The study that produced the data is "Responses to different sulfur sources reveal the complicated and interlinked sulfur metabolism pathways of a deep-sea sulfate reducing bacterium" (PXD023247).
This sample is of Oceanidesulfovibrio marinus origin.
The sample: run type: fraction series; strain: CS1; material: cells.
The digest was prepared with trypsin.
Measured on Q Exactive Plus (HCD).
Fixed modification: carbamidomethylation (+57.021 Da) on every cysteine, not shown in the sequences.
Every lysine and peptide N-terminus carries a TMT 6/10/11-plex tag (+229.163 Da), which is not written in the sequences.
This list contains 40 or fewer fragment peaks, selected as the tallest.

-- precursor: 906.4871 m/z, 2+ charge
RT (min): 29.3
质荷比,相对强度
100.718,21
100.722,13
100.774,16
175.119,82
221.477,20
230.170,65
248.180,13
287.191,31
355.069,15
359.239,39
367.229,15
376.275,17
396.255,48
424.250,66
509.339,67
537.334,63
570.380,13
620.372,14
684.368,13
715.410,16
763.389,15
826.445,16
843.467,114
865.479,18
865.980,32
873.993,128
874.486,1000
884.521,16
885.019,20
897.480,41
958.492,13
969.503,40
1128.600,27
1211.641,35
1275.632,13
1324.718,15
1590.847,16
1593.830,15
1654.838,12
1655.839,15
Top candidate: GHIM[+15.9949]GIDQGLGEAIR (99%)
Precursor error: +1.9 ppm | Explained intensity: 82% | Cleavages seen: 9 of 14 | Taxon: Oceanidesulfovibrio marinus | Observed mass: 1810.960 Da
Peak labels: 175.119 y1; 359.239 y3; 715.410 y7; 843.467 y8; 958.492 y9; 1128.600 y11; 1275.632 y12; 763.389 y14++; 287.191 b1; 424.250 b2; 537.334 b3; 684.368 b4; 969.503 b7; 826.445 y8-NH3; 1211.641 y12-CH4SO; 1324.718 y13-CH4SO; 620.372 b4-CH4SO; 396.255 a2; 509.339 a3; 874.486 parent-CH4SO++; 897.480 parent-H2O++; 230.170 cleaved tag